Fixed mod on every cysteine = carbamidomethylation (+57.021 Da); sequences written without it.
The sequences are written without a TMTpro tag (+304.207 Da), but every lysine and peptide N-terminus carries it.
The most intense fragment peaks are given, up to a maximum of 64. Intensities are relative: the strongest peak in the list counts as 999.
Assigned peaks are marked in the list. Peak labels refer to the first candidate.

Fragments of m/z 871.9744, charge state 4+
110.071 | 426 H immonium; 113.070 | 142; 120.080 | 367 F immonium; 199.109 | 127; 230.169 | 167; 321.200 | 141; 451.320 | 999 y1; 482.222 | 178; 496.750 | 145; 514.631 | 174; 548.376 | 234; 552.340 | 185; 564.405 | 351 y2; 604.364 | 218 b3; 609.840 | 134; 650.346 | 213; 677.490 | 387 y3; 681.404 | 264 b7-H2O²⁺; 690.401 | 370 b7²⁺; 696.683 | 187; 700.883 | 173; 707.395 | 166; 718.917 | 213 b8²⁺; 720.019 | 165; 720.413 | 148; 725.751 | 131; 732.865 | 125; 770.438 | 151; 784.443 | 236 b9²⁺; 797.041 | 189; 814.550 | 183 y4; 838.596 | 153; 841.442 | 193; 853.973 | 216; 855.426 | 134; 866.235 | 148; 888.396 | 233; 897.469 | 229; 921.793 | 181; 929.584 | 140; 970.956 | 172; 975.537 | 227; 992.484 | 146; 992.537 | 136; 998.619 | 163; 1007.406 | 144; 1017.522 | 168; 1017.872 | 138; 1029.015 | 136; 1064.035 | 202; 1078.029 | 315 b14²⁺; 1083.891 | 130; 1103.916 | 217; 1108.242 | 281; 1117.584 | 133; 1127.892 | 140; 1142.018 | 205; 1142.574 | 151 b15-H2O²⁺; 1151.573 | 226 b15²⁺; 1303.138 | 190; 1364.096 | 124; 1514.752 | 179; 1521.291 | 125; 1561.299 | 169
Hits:
* LADIDKDGMLDDDEFALANHLIK (confidence 0.90)
Mods: only the fixed ones; Molecular formula: C136[13C]21H253N31[15N]6O48S; Mass error: -1.6 ppm; Share of listed intensity explained: 36%; Bond coverage: 10 of 22; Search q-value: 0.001; Residues whose order the peaks leave open: L1-D3, I4-D7, L10-E14, A16-N19

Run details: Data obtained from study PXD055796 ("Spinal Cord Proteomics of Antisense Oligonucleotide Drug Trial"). Species of origin: Homo sapiens. Sample conditions: run type: fraction series; material: spinal cord tissue; extract: high-pH reversed-phase peptide fraction; fraction: 87. The enzyme used for digestion was trypsin. Spectra were recorded on Orbitrap Astral using HCD fragmentation.